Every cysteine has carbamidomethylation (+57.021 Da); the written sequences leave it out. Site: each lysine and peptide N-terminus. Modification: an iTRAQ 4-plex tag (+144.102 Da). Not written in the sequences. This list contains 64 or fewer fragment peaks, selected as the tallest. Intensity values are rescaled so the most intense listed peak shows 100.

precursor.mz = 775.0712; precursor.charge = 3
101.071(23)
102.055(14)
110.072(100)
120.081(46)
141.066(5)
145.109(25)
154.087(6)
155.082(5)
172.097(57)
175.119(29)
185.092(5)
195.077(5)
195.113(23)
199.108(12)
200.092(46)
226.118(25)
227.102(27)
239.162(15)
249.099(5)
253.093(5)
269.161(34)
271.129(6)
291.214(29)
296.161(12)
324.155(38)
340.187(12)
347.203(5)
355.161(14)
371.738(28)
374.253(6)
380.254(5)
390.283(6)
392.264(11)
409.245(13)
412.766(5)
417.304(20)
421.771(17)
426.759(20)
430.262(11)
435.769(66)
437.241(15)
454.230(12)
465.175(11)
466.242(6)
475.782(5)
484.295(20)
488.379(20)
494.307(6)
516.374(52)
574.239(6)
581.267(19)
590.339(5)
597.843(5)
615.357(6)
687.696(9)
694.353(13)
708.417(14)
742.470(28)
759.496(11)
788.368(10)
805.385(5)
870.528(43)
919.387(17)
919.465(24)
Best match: KVPEQPPELPQLDS[+79.9663]QHL (confidence 0.99)
Mods: phosphorylation on S14; Intensity explained: 62%; Protein: Nucleobindin-1 (Nucb1, Q02819); Position in protein: 443-459; Protein's organism: Mus musculus
Fragment matches:
m/z 110.072: imm(H)
m/z 435.769: b5^2
m/z 516.374: b2
m/z 870.528: b5
m/z 324.155: internal-PPE
m/z 269.161: y2
m/z 371.738: b4^2
m/z 742.470: b4
m/z 227.102: internal-PE
m/z 145.109: whole tag
m/z 226.118: internal-QP
m/z 919.465: y8-H3PO4
m/z 195.113: internal-PP
m/z 101.071: imm(Q)
m/z 417.304: b1
m/z 426.759: b5-H2O^2
m/z 488.379: a2
m/z 484.295: b6^2
m/z 581.267: y5-H3PO4
m/z 437.241: internal-PPEL
m/z 355.161: internal-PEQ
m/z 102.055: imm(E)
m/z 694.353: y6-H3PO4
m/z 454.230: internal-VPEQ
m/z 199.108: internal-PE-CO
m/z 340.187: internal-PEL
m/z 466.242: y4-H3PO4
m/z 475.782: b6-NH3^2

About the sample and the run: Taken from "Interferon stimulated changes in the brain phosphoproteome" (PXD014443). This one is from Mus musculus. Experimental condition: material: primary astrocytes; extract: singly phosphorylated peptides; fraction: 2. Digestion enzyme: trypsin. Acquisition was done on Q Exactive.